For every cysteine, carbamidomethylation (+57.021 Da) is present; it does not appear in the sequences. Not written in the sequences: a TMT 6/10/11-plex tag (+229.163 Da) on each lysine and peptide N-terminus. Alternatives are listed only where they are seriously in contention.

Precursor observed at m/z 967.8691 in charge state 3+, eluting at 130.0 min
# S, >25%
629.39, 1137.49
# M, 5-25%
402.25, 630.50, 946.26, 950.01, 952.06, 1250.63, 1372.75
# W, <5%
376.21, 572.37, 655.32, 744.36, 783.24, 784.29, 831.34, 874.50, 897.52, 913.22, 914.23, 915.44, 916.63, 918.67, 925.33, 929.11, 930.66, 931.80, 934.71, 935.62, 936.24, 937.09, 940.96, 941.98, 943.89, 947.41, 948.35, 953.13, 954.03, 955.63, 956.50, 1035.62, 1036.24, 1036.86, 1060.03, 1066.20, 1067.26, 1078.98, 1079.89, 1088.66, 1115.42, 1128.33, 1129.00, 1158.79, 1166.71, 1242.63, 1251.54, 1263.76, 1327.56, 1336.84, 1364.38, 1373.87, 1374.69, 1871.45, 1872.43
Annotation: 376.21 y1+, 402.25 b2+, 572.37 y3+, 629.39 y4+, 630.50 y4+ M+1, 655.32 b5+, 831.34 y6+, 918.67 y12++, 935.62 b8-H2O+, 1036.24 b15++, 1060.03 y15++, 1079.89 b16++, 1137.49 b17++, 1250.63 y19++, 1263.76 b20++
Likeliest peptide: GDGPVQGIINFEQKESN[+0.9840]GPVK
Confidence: secure, 98%
Molecular formula: C120[13C]12H212N29[15N]3O40 | Calculated monoisotopic mass: 2900.5852 Da | Precursor mass error: +0.1 ppm | Cleavages seen: 9 of 20 | Protein: Superoxide dismutase [Cu-Zn] (SOD1, P00441) | Position in protein: 11-31 | Taxon: Homo sapiens

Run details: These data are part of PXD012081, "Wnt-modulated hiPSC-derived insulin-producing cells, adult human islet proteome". Material from Homo sapiens was analysed. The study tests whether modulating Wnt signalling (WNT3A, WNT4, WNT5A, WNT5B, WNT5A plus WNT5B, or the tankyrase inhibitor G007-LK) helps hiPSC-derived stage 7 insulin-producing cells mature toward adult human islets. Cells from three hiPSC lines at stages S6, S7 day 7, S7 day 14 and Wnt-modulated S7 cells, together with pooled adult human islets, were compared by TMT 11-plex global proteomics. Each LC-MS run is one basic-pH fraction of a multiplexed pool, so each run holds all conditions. Recorded for this sample: run type: fraction series; material: hiPSC-derived pancreatic endocrine cells and adult pancreatic islets (mixed in TMT pool); extract: basic pH reversed-phase peptide fraction. The protease here was trypsin. Data were collected with CID fragmentation on Orbitrap Fusion. Fragment masses are of low resolution, good to about 0.5 m/z.